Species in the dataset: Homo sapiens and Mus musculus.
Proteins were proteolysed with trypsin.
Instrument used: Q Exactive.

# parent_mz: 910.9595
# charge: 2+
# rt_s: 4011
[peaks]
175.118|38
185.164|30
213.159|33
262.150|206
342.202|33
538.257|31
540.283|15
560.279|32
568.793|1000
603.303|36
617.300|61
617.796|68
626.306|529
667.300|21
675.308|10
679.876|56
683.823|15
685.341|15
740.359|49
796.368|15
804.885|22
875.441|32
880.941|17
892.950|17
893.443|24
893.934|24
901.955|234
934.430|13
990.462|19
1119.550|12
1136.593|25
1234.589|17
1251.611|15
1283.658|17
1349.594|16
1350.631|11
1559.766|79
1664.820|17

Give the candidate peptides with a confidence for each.
LVEIDN[+0.9840]GKQREFESR - confident, 99%

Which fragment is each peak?
- 175.118: y1
- 262.150: y2
- 538.257: y4
- 667.300: y5
- 540.283: y8++
- 1136.593: y9
- 568.793: y9++
- 1251.611: y10
- 626.306: y10++
- 683.823: y11++
- 740.359: y12++
- 804.885: y13++
- 213.159: b2
- 342.202: b3
- 685.341: b6
- 1283.658: b11
- 1559.766: b13
- 934.430: y7-NH3
- 1119.550: y9-NH3
- 560.279: y9-NH3++
- 1234.589: y10-NH3
- 617.300: y10-H2O++
- 617.796: y10-NH3++
- 1349.594: y11-NH3
- 675.308: y11-NH3++
- 796.368: y13-NH3++
- 185.164: a2
- 901.955: prec-H2O++

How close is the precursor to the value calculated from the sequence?
The calculated m/z equals 910.9605; accordingly, the error equals -1.1 ppm.

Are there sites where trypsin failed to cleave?
n = 2; after K8 and R10.